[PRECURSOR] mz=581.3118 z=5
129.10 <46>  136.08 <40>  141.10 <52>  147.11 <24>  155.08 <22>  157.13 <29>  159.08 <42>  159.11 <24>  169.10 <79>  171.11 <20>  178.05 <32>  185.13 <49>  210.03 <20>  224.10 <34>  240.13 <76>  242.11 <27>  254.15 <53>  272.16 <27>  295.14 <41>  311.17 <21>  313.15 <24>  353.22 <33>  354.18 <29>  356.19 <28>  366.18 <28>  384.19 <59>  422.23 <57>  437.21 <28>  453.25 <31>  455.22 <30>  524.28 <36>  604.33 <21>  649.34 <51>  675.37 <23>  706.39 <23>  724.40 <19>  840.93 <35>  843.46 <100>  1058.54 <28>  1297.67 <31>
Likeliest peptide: LASVPAGGAVAVSAAPGSAAPAAGSAPAAAEEKK [90%]
Bonds covered: 10 of 33
Source protein: Large ribosomal subunit protein P2 (RPLP2, P05387)
Protein positions: 62-95
Species: Homo sapiens
Neutral mass: 2901.523 Da
Order not shown by the fragments: L1-A2, V4-A9, V10-A15, P16-A20, P21-A23, G24-A26, P27-A28, A30-K33
Fragment ions: y1-H2O = 129.10 | int(PA-CO) = 141.10 | y1 = 147.11 | int(PG) = 155.08 | a2 = 157.13 | int(AS) = 159.08 | int(PA) = 169.10 | int(AV) = 171.11 | b2 = 185.13 | int(PGS-H2O) = 224.10 | int(AAP) = 240.13 | int(PGS) = 242.11 | b3-H2O = 254.15 | b3 = 272.16 | int(AAPA) = 311.17 | int(APGS) = 313.15 | b4-H2O = 353.22 | int(PAGGA) = 354.18 | int(PGSAA) = 384.19 | y8++ = 422.23 | int(PAGGAV) = 453.25 | int(PAAGSA) = 455.22 | y5 = 604.33 | y14++ = 649.34 | y6 = 675.37 | b9-H2O = 706.39 | b9 = 724.40 | y19++ = 840.93 | y8 = 843.46 | y11 = 1058.54 | y14 = 1297.67

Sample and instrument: Sampled organism(s): Homo sapiens. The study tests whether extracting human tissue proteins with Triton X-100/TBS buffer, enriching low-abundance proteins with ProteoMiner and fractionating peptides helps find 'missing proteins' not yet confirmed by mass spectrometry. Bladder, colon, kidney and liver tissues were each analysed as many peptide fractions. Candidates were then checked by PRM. Sample details: material: colon tissue; method: LC-MS/MS, Q Exactive HF. Proteins were subjected to digestion with trypsin. Fragmented using HCD.